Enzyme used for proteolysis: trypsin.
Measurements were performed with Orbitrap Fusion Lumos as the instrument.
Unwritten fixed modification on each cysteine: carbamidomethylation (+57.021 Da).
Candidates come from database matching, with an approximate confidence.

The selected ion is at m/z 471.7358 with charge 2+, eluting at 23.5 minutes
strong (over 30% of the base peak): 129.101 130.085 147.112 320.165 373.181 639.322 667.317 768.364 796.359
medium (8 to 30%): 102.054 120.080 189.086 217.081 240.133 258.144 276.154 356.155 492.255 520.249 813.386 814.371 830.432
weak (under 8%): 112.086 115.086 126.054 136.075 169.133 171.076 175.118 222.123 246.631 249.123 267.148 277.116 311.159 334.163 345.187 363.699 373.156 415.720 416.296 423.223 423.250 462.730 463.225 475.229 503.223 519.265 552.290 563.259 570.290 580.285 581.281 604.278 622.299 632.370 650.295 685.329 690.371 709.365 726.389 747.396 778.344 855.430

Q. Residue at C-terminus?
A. The residue is lysine (K).

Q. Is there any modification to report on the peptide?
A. No.

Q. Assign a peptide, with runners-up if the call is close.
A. SERFFEK [99%]

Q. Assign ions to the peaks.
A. y1 (147.112); y2 (276.154); y3 (423.223); y4 (570.290); y5 (726.389); y5++ (363.699); y6 (855.430); b2 (217.081); b3 (373.181); b4 (520.249); b5 (667.317); b5++ (334.163); b6 (796.359); y1-H2O (129.101); y1-NH3 (130.085); y2-H2O (258.144); y5-NH3 (709.365); b3-NH3 (356.155); b4-NH3 (503.223); b5-NH3 (650.295); b6-H2O (778.344); a2 (189.086); a3 (345.187); a4 (492.255); a5 (639.322); a6 (768.364); precursor-H2O++ (462.730); precursor-NH3++ (463.225); internal FE-CO (249.123); internal FE (277.116); internal ERFF (580.285); Imm-E (102.054); Imm-R-NH3 (112.086); Imm-F (120.080)

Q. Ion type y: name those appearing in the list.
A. y1, y2, y3, y4, y5 and y6.

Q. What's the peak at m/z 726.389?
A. The annotation at m/z 726.389 is y5, which stands for the last 5 residues (RFFEK), charge 1+.

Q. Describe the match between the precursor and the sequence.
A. That is an error of -3.9 ppm, since the calculated m/z is 471.7376.

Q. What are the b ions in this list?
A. b2, b3, b4, b5 and b6.